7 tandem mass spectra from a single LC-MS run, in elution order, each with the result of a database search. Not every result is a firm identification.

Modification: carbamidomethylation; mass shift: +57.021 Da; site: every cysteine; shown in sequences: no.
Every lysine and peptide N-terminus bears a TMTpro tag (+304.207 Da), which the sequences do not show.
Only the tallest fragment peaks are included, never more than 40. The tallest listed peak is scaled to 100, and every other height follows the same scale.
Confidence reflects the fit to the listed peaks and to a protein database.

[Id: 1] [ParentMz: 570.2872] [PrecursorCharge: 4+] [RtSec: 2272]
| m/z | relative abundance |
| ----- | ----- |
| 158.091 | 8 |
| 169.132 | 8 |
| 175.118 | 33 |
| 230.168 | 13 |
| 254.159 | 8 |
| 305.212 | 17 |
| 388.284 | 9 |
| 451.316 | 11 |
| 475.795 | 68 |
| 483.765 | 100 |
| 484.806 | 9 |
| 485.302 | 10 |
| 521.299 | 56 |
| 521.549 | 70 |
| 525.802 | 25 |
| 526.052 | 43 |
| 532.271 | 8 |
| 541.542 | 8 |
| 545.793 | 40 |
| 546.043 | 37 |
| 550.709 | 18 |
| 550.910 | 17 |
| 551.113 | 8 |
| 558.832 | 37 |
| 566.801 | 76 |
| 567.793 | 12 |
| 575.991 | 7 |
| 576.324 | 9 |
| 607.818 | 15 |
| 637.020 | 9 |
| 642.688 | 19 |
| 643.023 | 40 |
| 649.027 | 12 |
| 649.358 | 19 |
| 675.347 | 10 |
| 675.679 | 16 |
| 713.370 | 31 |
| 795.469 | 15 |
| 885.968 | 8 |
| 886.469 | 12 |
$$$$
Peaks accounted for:
ion	m/z
y1 +R	175.12
y6	713.37
y8^2 +PR	483.77
y1-NH3	158.09
y10-H3PO4^2	566.80
b4-H3PO4^2	475.80
b6-H3PO4^2	607.82
precursor-H3PO4^4	545.79
cleaved tag	305.21
precursor-H3PO4^4+i	546.04
Suggested sequence: GSKS[Phospho]PS[Phospho]PRPNMPVR, probability 0.80 / GS[Phospho]KSPS[Phospho]PRPNMPVR, probability 0.05

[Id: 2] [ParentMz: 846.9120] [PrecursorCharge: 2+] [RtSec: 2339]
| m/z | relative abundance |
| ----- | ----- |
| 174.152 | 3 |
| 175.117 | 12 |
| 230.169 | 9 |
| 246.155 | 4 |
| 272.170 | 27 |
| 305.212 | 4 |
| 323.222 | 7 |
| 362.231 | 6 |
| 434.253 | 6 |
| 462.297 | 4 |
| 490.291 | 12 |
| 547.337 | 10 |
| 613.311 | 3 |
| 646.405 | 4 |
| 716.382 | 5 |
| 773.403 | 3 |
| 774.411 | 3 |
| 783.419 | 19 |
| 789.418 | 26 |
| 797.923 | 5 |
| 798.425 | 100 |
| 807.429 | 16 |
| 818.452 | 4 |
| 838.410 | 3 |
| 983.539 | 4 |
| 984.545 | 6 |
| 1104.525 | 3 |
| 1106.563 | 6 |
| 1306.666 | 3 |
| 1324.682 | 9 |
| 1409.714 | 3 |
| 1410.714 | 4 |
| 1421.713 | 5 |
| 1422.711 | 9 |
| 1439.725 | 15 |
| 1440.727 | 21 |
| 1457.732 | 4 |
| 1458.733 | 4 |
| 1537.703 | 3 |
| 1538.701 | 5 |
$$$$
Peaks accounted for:
ion	m/z
y1 +R	175.12
y2 +P	272.17
b1 +G	362.23
b2 +Q	490.29
b4 +PE	716.38
b5 +G	773.40
b7 +PL	983.54
a2	462.30
precursor-H3PO4^2	797.92
cleaved tag	305.21
Suggested sequence: GQPEGPLPSSS[Phospho]PR, probability 0.75 / GQPEGPLPS[Phospho]SSPR, probability 0.15 / GQPEGPLPSS[Phospho]SPR, probability 0.10

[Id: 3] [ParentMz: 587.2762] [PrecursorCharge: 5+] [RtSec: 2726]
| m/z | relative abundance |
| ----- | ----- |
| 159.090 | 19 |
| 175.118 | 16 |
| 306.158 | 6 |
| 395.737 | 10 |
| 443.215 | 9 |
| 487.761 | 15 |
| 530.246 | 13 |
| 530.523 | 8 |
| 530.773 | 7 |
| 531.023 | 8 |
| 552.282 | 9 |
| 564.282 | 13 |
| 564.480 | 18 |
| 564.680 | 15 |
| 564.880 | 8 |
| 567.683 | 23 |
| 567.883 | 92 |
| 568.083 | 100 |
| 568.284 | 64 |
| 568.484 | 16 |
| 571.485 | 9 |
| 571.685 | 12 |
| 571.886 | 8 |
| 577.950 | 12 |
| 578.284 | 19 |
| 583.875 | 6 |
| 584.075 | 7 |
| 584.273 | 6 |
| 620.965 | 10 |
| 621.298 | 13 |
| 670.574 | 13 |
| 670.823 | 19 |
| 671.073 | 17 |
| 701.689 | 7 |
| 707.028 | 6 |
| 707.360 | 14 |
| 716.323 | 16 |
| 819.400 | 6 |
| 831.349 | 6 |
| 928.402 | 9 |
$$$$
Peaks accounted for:
ion	m/z
y1 +R	175.12
y2 +M	306.16
y3 +H	443.22
y4 +S	530.25
y5 +W	716.32
y6 +D	831.35
y7 +P	928.40
y14^3	577.95
y15^3 +E	620.97
b4^2	395.74
b6-H3PO4^2	487.76
b7-H3PO4^2	552.28
precursor-H3PO4^5	567.68
precursor-NH3^5	583.88
immonium W	159.09
y14^3+i	578.28
precursor-NH3^5+i	584.08
precursor-NH3^5+2i	584.27
y15^3+i	621.30
Suggested sequence: RTLDS[Phospho]DEERPRPAPPDWSHMR, probability 0.90 / RT[Phospho]LDSDEERPRPAPPDWSHMR, probability 0.05

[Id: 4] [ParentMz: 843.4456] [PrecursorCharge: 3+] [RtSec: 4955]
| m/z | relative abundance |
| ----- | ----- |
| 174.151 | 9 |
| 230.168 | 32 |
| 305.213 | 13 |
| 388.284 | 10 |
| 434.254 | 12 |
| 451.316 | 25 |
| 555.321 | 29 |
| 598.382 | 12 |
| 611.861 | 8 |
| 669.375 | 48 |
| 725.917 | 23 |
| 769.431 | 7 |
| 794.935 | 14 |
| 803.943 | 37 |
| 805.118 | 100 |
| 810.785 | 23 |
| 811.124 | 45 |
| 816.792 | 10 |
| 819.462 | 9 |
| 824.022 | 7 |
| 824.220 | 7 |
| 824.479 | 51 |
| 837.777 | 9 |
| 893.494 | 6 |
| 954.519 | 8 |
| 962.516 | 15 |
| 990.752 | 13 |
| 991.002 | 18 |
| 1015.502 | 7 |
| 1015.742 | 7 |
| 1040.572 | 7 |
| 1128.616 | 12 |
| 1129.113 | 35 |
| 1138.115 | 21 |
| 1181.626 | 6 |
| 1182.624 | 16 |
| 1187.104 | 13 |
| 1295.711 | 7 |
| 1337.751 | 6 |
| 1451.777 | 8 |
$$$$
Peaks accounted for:
ion	m/z
y1 +K	451.32
y2 +F	598.38
y4 +PE	824.48
b1 +E	434.25
b5^2	555.32
b6^2 +I	611.86
b7 +D	1337.75
b7^2	669.38
b8^2 +I	725.92
b9^2 +S	769.43
y5-H3PO4	893.49
b10-H3PO4^2	803.94
precursor-H3PO4^3	810.79
precursor-NH3^3	837.78
cleaved tag	305.21
precursor-H3PO4^3+i	811.12
Suggested sequence: EGAKDIDISS[Phospho]PEFK, probability 0.98

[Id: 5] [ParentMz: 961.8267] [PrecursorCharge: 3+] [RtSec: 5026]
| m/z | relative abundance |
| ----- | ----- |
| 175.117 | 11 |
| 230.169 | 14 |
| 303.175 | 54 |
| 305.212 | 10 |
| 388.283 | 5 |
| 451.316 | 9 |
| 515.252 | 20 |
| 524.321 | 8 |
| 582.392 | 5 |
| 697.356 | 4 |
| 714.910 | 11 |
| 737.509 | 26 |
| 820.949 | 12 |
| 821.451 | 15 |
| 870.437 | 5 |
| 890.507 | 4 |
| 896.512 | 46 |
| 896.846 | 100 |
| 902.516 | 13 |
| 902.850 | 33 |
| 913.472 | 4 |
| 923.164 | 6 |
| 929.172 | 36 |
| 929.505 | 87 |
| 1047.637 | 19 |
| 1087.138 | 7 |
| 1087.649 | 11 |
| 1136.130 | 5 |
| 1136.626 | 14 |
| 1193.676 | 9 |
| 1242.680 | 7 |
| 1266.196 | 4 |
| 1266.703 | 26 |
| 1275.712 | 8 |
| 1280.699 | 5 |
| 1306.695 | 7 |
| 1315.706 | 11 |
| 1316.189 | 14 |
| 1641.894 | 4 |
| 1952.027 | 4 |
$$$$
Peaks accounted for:
ion	m/z
y1 +R	175.12
y2 +Q	303.18
y4 +PD	515.25
b1 +K	737.51
y6-H3PO4	697.36
y9-H3PO4^2	714.91
y11-H3PO4^2	820.95
b5-H3PO4	1047.64
b5-H3PO4^2	524.32
b12-H3PO4^2	1136.13
precursor-H3PO4^3	929.17
cleaved tag	305.21
y11-H3PO4^2+i	821.45
precursor-H3PO4^3+i	929.51
b12-H3PO4^2+i	1136.63
Suggested sequence: KPSGS[Phospho]PDLWKLS[Phospho]PDQR, probability 0.85 / KPS[Phospho]GSPDLWKLS[Phospho]PDQR, probability 0.15

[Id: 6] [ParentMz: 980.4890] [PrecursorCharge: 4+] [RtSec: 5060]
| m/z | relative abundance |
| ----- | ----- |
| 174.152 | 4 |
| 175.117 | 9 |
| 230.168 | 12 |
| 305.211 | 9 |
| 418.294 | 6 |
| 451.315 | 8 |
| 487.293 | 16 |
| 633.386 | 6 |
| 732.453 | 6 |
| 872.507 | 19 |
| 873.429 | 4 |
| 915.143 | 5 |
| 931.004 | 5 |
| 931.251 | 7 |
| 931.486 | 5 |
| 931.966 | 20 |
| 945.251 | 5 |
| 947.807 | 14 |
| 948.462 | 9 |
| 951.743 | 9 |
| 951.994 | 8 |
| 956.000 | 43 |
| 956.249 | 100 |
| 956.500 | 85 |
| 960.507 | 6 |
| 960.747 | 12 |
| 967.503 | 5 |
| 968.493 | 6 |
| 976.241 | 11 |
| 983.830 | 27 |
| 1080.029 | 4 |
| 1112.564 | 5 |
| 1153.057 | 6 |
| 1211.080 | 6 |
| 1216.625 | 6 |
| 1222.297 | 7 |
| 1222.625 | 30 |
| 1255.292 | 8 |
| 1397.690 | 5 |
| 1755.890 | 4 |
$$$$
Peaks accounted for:
ion	m/z
y1 +R	175.12
y4 +LQA	487.29
y8	873.43
y22^2	1153.06
y25^3 +PKD	983.83
b1 +L	418.29
b3 +NT	633.39
b4 +V	732.45
b6-H3PO4	872.51
b12-H3PO4^2	967.50
precursor-H3PO4^4	956.00
precursor-NH3^4	976.24
cleaved tag	305.21
precursor-H3PO4^4+i	956.25
precursor-H3PO4^4+2i	956.50
Suggested sequence: LNTVAS[Phospho]PKDCQELASISVGSGSRPSSDLQAR, probability 0.90

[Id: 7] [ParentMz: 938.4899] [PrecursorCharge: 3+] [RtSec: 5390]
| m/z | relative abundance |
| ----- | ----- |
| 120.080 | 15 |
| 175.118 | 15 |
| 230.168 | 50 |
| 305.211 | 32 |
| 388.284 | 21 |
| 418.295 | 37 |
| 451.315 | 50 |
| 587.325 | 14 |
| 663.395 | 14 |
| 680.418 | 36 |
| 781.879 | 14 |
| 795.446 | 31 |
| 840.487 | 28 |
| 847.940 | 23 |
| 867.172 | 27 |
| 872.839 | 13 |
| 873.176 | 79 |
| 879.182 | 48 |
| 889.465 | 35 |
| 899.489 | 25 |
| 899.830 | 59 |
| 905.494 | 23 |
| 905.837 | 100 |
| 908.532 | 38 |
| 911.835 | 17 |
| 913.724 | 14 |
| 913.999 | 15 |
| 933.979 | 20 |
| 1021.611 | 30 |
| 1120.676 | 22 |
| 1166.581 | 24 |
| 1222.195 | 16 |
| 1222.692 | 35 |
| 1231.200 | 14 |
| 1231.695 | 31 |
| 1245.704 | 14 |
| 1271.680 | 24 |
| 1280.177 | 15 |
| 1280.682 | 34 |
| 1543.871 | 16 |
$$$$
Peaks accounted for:
ion	m/z
y1 +K	451.32
y3 +QT	680.42
y4 +D	795.45
y5 +L	908.53
y6 +I	1021.61
y7 +V	1120.68
b1 +I	418.30
b8^2	781.88
y3-NH3	663.40
b5-H3PO4^2	587.33
b10-H3PO4^2	847.94
precursor-H3PO4^3	905.84
cleaved tag	305.21
Suggested sequence: ISS[Phospho]KS[Phospho]PGHMVILDQTK, probability 0.50 / IS[Phospho]SKS[Phospho]PGHMVILDQTK, probability 0.25 / IS[Phospho]S[Phospho]KSPGHMVILDQTK, probability 0.20

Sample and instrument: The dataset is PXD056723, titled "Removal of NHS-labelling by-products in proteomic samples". Organisms in this study: Homo sapiens and Bos taurus. The protease here was trypsin. The peptide ions were fragmented by HCD; the mass spectrometer was Orbitrap Ascend.